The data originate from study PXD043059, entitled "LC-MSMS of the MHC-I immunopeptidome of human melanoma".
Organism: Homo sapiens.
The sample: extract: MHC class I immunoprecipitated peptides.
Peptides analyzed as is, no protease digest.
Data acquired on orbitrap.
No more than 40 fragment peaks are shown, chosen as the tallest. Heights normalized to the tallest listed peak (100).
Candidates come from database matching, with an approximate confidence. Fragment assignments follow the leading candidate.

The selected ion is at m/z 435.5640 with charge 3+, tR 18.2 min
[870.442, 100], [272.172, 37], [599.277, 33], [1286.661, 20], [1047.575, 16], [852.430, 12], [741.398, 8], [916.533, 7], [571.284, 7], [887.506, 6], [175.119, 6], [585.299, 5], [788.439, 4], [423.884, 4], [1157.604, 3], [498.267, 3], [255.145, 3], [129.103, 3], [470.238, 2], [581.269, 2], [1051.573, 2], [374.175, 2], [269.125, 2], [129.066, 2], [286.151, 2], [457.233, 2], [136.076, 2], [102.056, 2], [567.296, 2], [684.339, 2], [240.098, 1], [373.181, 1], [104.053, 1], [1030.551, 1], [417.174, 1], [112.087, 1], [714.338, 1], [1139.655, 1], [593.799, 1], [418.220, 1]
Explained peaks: 102.056 (a1), 104.053 (imm M), 112.087 (imm R-NH3), 175.119 (y1), 240.098 (b2-H2O), 788.439 (y6), 916.533 (y7), 1030.551 (y8-NH3), 1047.575 (y8), 1157.604 (y9-H2O)
Candidates:
1. EQMKQDRITR (fairly confident, 90%)
Mods: none
Elemental formula: C52H93N19O18S
Calculated mass: 1303.6667 Da
Precursor mass error: +2.7 ppm
Share of listed intensity explained: 14%
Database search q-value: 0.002
Measured neutral mass: 1303.670 Da